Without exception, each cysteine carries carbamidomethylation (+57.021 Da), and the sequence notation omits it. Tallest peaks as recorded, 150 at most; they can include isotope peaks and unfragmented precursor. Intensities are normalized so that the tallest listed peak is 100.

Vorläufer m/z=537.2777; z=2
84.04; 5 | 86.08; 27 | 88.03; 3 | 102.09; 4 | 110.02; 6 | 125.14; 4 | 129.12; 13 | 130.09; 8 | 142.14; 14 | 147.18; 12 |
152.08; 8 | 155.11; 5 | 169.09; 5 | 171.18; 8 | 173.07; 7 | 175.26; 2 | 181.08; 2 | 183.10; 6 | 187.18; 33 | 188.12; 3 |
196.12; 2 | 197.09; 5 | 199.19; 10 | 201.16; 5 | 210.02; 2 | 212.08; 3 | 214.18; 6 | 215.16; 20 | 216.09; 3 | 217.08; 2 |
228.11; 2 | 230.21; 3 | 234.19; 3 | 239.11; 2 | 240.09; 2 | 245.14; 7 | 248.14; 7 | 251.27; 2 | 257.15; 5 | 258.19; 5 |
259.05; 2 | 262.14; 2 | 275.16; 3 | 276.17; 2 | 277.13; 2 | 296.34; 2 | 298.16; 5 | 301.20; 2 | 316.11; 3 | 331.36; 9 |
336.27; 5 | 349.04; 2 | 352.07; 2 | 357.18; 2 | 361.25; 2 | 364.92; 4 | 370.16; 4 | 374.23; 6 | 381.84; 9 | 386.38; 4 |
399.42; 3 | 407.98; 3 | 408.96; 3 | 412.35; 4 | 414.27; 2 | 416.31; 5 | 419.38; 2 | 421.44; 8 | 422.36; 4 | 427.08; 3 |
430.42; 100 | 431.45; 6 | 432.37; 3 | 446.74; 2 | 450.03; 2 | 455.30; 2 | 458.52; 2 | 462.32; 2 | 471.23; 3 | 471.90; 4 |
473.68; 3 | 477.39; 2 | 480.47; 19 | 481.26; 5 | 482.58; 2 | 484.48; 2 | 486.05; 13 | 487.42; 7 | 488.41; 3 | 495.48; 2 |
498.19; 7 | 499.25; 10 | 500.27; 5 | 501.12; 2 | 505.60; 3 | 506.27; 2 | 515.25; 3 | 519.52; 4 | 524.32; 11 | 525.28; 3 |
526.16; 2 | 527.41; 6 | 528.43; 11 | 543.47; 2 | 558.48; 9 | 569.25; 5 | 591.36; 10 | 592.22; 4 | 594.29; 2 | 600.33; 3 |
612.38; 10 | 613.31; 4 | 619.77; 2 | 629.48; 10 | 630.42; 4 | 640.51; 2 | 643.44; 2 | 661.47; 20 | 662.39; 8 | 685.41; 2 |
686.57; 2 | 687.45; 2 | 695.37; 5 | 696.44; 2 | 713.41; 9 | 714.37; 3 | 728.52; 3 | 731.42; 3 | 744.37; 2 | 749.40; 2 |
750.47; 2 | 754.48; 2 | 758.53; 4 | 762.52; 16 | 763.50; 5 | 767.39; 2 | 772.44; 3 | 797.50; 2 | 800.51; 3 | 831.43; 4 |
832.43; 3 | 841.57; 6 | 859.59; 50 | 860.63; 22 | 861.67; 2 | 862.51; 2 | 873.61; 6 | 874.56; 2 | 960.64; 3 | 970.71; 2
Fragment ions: y1 +K at 147.18, y2 +Q at 275.16, y3 +V at 374.23, y4 +L at 487.42, y5 +A at 558.48, y6 +A at 629.48, y7 +E at 758.53, y8 +D at 873.61, b2 +EA at 201.16, b3 +D at 316.11, y1-H2O at 129.12, y6-NH3 at 612.38, b2-H2O at 183.10, b3-H2O at 298.16, b6-H2O at 569.25, a1 at 102.09, parent-H2O(2+) at 528.43, immonium L/I at 86.08, y4+i at 488.41, y6-NH3+i at 613.31, y6+i at 630.42, y8+i at 874.56
Putative peptide: EADEAALVQK - high, 99%
Modified residues: none | Formula: C45H76N12O18 | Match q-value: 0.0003 | From protein: DEAD/DEAH box helicase family protein (TGME49_279330, A0A125YT38) | Position in protein: 447-456 | Organism: Toxoplasma gondii | Residues whose order the peaks leave open: E1-A2

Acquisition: Source organism: Toxoplasma gondii. Protease used: trypsin. Source instrument: Orbitrap Eclipse. Fragments were measured at unit resolution, so match them within 0.5 m/z.